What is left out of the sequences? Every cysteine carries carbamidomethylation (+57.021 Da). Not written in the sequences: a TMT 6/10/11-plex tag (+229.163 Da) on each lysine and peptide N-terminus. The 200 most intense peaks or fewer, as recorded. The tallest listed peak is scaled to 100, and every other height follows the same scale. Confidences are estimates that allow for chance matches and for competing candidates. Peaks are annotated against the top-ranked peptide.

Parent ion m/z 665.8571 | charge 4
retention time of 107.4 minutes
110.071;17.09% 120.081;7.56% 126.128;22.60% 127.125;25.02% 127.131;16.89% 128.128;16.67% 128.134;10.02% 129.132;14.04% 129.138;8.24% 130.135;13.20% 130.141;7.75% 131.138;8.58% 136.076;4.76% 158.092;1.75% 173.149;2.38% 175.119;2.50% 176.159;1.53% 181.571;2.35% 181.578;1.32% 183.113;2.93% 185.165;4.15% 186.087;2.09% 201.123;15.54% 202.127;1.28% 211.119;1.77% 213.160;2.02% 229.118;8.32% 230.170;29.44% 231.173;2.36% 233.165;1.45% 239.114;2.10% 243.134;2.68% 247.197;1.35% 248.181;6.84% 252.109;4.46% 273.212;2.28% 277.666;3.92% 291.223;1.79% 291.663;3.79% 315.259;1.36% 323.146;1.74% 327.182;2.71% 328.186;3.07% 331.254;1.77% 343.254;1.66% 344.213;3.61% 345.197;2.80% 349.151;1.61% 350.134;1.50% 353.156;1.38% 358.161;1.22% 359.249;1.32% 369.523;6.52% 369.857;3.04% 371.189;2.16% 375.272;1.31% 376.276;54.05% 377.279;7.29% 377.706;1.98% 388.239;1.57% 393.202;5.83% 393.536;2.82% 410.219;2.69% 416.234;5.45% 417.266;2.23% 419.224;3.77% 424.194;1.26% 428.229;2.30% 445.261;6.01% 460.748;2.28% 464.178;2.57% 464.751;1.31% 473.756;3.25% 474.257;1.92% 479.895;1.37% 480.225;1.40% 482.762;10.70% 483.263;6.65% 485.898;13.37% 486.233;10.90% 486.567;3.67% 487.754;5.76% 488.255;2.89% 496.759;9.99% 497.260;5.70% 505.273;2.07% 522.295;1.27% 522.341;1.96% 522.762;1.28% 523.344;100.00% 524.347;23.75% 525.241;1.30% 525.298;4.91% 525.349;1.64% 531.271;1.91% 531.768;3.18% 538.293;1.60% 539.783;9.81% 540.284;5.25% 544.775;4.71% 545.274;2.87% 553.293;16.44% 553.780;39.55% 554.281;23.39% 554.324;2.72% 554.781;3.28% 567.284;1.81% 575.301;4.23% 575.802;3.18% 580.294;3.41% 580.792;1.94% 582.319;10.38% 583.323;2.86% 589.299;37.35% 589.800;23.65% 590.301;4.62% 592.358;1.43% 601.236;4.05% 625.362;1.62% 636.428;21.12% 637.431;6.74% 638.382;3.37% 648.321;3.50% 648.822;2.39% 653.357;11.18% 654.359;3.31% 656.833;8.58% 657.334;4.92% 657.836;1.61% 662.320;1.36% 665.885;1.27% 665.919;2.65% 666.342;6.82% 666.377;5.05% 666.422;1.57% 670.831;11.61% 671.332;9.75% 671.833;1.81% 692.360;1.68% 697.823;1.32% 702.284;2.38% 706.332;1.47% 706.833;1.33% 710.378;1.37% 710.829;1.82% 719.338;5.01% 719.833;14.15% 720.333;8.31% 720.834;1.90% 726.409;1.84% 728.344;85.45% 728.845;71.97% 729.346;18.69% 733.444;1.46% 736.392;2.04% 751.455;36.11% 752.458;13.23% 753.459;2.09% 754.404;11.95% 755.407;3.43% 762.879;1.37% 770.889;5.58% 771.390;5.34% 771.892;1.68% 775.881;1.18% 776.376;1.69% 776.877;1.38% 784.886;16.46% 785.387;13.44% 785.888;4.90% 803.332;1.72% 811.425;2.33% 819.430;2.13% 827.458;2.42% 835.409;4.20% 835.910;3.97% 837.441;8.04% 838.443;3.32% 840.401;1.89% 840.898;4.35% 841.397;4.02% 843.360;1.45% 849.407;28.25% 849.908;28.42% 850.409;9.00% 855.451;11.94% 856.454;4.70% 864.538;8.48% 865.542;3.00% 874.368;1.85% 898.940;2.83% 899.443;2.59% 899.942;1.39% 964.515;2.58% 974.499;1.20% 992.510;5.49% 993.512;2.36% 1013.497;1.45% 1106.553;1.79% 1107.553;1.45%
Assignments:
- y1 +K, 376.276
- y2 +F, 523.344
- y3 +I, 636.428
- y4 +D, 751.455
- y5 +I, 864.538
- b1 +N, 344.213
- b2 +T, 445.261
- b3 +H, 582.319
- b3 2+, 291.663
- b4 +A, 653.357
- b4 2+, 327.182
- b5 +T, 754.404
- b5 2+, 377.706
- b6 +T, 855.451
- b6 2+, 428.229
- b7 +H, 992.510
- b7 2+, 496.759
- b8 +N, 1106.553
- b8 2+, 553.780
- b8 3+, 369.523
- b9 2+ +A, 589.299
- b9 3+, 393.202
- b10 2+ +Y, 670.831
- b11 2+ +D, 728.344
- b11 3+, 485.898
- b12 2+ +L, 784.886
- b13 2+ +E, 849.407
- b14 2+ +V, 898.940
- y1-NH3, 359.249
- y4-H2O, 733.444
- b5-H2O, 736.392
- b6-H2O, 837.441
- b6-H2O 2+, 419.224
- b7-H2O, 974.499
- b7-H2O 2+, 487.754
- b8-H2O 2+, 544.775
- b9-H2O 2+, 580.294
- b10-NH3 2+, 662.320
- b11-H2O 2+, 719.338
- b11-NH3 2+, 719.833
- b12-H2O 2+, 775.881
- b12-NH3 2+, 776.376
- b13-H2O 2+, 840.401
- b13-NH3 2+, 840.898
- a2, 417.266
- a3, 554.324
- a4, 625.362
- a5, 726.409
- a6, 827.458
- a7, 964.515
- int NA-CO, 158.092
- int VI-CO, 185.165
- int NA, 186.087
- int DL-CO, 201.123
- int TH-CO, 211.119
- int VI, 213.160
- int DL, 229.118
- int TH, 239.114
- int LE, 243.134
- int HN, 252.109
- int HNA, 323.146
- int VID, 328.186
- int NAY, 349.151
- int AYD, 350.134
- int THN, 353.156
- int DLE, 358.161
- int THNA, 424.194
- int NAYD, 464.178
- immonium H, 110.071
- immonium F, 120.081
- immonium Y, 136.076
- whole tag, 230.170
- reporter ion, 126.128
- reporter ion, 127.125
- reporter ion, 127.131
- reporter ion, 128.128
- reporter ion, 128.134
- reporter ion, 129.132
- reporter ion, 129.138
- reporter ion, 130.135
- reporter ion, 130.141
- reporter ion, 131.138
- int DL-CO isotope, 202.127
- whole tag isotope, 231.173
- b8 3+ isotope, 369.857
- y1 isotope, 377.279
- b9 3+ isotope, 393.536
- b11 3+ isotope, 486.233
- b11 3+ 2nd isotope, 486.567
- b7-H2O 2+ isotope, 488.255
- b7 2+ isotope, 497.260
- y2 isotope, 524.347
- y2 2nd isotope, 525.349
- b8-H2O 2+ isotope, 545.274
- b8 2+ isotope, 554.281
- b8 2+ 2nd isotope, 554.781
- b9-H2O 2+ isotope, 580.792
- b3 isotope, 583.323
- b9 2+ isotope, 589.800
- b9 2+ 2nd isotope, 590.301
- y3 isotope, 637.431
- b4 isotope, 654.359
- b10 2+ isotope, 671.332
- b10 2+ 2nd isotope, 671.833
- b11-NH3 2+ isotope, 720.333
- b11-NH3 2+ 2nd isotope, 720.834
- b11 2+ isotope, 728.845
- b11 2+ 2nd isotope, 729.346
- y4 isotope, 752.458
- y4 2nd isotope, 753.459
- b5 isotope, 755.407
- b12-NH3 2+ isotope, 776.877
- b12 2+ isotope, 785.387
- b12 2+ 2nd isotope, 785.888
- b6-H2O isotope, 838.443
- b13-NH3 2+ isotope, 841.397
- b13 2+ isotope, 849.908
- b13 2+ 2nd isotope, 850.409
- b6 isotope, 856.454
- y5 isotope, 865.542
- b14 2+ isotope, 899.443
- b14 2+ 2nd isotope, 899.942
- b7 isotope, 993.512
- b8 isotope, 1107.553
Putative IDs:
1. NTHATTHNAYDLEVIDIFK, 99%
Elemental formula: C114[13C]8H188N28[15N]2O36
Calculated monoisotopic mass: 2659.4012 Da
Species: Mus musculus
Neutral mass: 2659.399 Da

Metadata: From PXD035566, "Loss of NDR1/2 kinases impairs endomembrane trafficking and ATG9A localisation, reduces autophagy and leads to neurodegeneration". In terms of species, the sample is from Mus musculus. Sample conditions: strain: C57BL/6J background; material: hippocampus; time: postnatal day 20; extract: total proteome (phospho-enrichment flow-through), high-pH reversed-phase fraction; tmt mix: 5 control and 5 Ndr1/2 double knockout hippocampi; fraction: high-pH fraction 4. The sample was digested using trypsin. Fragmentation was carried out by HCD, with Orbitrap Eclipse as the instrument.